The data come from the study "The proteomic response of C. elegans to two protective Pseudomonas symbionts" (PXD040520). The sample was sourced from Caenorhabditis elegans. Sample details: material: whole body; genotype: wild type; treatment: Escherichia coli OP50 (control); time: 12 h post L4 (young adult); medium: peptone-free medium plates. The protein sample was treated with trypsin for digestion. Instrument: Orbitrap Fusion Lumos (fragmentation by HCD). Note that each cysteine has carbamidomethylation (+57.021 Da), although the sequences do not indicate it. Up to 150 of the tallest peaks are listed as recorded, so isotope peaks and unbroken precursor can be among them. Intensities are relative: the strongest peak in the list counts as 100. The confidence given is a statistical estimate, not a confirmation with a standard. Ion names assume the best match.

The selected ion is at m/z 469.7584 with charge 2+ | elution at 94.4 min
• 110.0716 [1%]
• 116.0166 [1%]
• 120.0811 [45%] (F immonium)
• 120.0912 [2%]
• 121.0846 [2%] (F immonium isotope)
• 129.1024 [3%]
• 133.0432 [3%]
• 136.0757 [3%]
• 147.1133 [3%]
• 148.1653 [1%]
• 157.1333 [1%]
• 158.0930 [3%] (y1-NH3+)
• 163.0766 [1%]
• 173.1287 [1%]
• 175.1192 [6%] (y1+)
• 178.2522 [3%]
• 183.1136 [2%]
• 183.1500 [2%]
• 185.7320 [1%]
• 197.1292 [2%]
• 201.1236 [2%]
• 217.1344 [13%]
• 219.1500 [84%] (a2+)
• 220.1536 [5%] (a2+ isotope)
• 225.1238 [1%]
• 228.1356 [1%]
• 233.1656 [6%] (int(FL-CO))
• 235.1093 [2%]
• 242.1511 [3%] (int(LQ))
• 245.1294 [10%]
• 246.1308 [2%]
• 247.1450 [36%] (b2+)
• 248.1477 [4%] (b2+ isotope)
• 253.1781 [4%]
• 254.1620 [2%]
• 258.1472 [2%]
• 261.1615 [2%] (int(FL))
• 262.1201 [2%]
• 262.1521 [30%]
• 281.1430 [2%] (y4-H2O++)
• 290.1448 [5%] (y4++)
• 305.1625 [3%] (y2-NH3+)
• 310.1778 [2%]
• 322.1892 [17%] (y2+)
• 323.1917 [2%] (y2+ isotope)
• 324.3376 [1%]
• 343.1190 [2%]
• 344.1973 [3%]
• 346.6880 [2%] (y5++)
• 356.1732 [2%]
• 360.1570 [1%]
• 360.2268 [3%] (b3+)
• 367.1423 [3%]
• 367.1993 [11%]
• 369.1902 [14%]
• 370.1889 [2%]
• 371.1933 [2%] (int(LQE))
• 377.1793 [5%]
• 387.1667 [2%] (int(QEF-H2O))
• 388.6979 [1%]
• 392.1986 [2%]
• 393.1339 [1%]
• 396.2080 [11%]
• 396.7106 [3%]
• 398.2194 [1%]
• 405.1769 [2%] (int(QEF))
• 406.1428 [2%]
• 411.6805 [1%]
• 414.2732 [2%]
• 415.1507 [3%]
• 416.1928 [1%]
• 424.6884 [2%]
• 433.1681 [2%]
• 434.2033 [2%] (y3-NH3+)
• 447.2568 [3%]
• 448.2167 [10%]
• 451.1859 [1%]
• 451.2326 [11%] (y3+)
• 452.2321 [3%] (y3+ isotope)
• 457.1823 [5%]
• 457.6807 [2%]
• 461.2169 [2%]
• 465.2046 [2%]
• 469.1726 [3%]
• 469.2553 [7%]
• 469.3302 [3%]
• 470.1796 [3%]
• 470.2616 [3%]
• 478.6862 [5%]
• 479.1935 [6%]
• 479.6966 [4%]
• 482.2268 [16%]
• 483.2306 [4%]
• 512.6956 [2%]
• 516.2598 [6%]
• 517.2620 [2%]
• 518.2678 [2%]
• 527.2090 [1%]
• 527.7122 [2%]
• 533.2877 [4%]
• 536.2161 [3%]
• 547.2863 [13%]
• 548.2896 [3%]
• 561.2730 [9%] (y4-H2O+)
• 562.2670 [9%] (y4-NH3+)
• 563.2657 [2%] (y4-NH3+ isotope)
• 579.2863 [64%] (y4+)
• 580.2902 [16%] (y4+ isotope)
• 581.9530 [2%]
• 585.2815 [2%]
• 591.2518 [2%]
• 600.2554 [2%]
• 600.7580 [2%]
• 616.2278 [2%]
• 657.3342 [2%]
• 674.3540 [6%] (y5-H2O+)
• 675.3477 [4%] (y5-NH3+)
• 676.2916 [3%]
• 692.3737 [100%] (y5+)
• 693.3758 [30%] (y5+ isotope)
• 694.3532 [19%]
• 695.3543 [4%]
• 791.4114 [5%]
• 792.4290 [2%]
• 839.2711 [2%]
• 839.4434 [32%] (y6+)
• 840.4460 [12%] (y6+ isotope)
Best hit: VFLQEFR
P(correct): 99%
Also possible: n/a
Molecular formula: C45H67N11O11
Calculated monoisotopic mass: 937.5022 Da
Matched intensity: 61%
Bond coverage: 6 of 6
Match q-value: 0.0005
Taxon: Caenorhabditis elegans
Observed mass: 937.502 Da